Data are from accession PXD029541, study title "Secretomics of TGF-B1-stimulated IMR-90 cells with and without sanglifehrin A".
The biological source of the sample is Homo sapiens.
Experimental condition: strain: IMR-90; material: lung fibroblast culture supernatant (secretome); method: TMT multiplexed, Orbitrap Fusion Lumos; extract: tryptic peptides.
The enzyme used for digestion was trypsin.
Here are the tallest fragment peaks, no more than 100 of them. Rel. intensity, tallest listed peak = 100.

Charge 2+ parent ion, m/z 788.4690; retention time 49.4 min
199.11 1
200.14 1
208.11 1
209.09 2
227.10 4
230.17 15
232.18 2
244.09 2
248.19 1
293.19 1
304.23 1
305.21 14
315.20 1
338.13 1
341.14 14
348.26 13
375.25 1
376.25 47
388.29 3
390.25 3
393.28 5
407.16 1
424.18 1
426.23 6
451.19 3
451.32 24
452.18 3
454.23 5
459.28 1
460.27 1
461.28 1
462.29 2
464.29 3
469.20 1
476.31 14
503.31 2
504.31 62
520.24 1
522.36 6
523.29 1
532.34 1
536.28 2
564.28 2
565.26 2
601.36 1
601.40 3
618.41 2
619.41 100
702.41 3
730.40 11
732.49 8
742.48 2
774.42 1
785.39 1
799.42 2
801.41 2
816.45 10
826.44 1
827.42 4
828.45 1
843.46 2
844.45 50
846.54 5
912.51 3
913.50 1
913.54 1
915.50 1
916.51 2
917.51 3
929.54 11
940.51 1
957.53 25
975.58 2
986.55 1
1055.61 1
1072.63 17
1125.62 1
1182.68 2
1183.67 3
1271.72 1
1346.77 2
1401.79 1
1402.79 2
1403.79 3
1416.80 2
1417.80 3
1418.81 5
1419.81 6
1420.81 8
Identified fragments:
- y1 +K[+304.2071], 451.32
- y2 +A, 522.36
- y3 +P, 619.41
- y4 +I, 732.49
- y5 +N, 846.54
- y6 +E, 975.58
- y7 +P, 1072.63
- b1 +[+304.2071]-A, 376.25
- b2 +Q, 504.31
- b3 +P, 601.36
- b4 +E, 730.40
- b5 +N, 844.45
- b6 +I, 957.53
- b8 +PA, 1125.62
- y3-H2O, 601.40
- y7-NH3, 1055.61
- y8-H2O, 1182.68
- y8-NH3, 1183.67
- b5-H2O, 826.44
- b5-NH3, 827.42
- b6-NH3, 940.51
- a1, 348.26
- a2, 476.31
- a4, 702.41
- a5, 816.45
- a6, 929.54
- int(PE-CO), 199.11
- int(PE-H2O), 209.09
- int(PE), 227.10
- int(EN), 244.09
- int(PEN), 341.14
- int(PENI), 454.23
- int(QPEN), 469.20
- tag ion, 305.21
Best candidate: [+304.2071]-AQPENIPAK[+304.2071]
Certainty: high, 99%
Lower-ranked matches: n/a
Elemental formula: C58[13C]14H120N14[15N]4O20; Calculated monoisotopic mass: 1574.9277 Da; Matched intensity: 78%; Backbone bonds with an ion: 8 of 8; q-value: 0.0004; From protein: Collagen alpha-2(I) chain (COL1A2, P08123); Location: 1206-1214; Species: Homo sapiens; Neutral mass: 1574.923 Da; Order taken from the database: none